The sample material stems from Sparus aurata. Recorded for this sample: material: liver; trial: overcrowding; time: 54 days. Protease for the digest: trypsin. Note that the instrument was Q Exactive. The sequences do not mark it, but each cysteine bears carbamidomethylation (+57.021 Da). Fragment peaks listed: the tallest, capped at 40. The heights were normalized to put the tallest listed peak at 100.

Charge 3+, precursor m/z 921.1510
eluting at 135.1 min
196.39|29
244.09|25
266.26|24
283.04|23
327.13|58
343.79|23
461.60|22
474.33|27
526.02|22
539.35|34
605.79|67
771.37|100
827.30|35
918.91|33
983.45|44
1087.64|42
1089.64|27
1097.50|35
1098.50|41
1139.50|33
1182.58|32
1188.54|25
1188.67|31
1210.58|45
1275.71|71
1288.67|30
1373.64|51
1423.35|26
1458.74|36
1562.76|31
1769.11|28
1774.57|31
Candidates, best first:
  RDGGIASNPDNIYLSTGASDAIVTILK [90%]
PTMs: none
Formula: C119H197N33O42
Backbone bonds with an ion: 9 of 26
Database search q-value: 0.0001
Ion assignments: 327.13: internal-NPD; 474.33: y4; 605.79: b12^2; 771.37: b8; 983.45: b10; 1087.64: y11; 1097.50: b11; 1098.50: b11 iso1; 1182.58: a12; 1188.67: y12; 1210.58: b12; 1275.71: y13; 1373.64: b13